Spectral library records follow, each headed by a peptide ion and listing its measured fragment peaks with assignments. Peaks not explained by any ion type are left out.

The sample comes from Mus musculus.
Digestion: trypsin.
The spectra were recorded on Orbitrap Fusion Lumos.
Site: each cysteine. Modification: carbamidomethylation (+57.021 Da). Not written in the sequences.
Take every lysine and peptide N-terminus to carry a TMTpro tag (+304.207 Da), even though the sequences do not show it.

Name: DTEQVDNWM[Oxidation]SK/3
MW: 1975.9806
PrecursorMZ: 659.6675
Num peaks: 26
159.092 66 imm. W
215.102 4 int(VD)
230.077 5 int(DN)
260.674 5 y2-H2O++
305.214 26 tag ion
420.241 32 b1
427.724 5 y4-NH3++
451.320 65 y1
503.278 9 b2-H2O
520.341 11 y2-H2O
521.288 35 b2
538.352 100 y2
621.389 46 y3-CH4SO
622.336 9 a3
650.331 70 b3
685.387 25 y3
750.394 16 a4
760.376 6 b4-H2O
778.389 88 b4
807.468 5 y4-CH4SO
849.460 10 a5
877.456 16 b5
992.483 39 b6
1078.532 5 a7
1089.499 4 b7-NH3
1106.525 30 b7
Certainty: confident, 99%

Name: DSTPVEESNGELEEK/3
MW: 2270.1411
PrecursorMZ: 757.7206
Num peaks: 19
305.214 81 tag ion
326.170 13 int(PVE)
392.246 22 a1
420.241 30 b1
451.319 92 y1
489.261 10 b2-H2O
507.272 19 b2
562.352 18 y2-H2O
580.325 14 a3
580.362 59 y2
590.310 33 b3-H2O
608.321 100 b3
691.395 10 y3-H2O
709.404 48 y3
776.446 28 a5
804.442 59 b5
822.489 33 y4
933.483 34 b6
1062.525 19 b7
Certainty: confident, 99%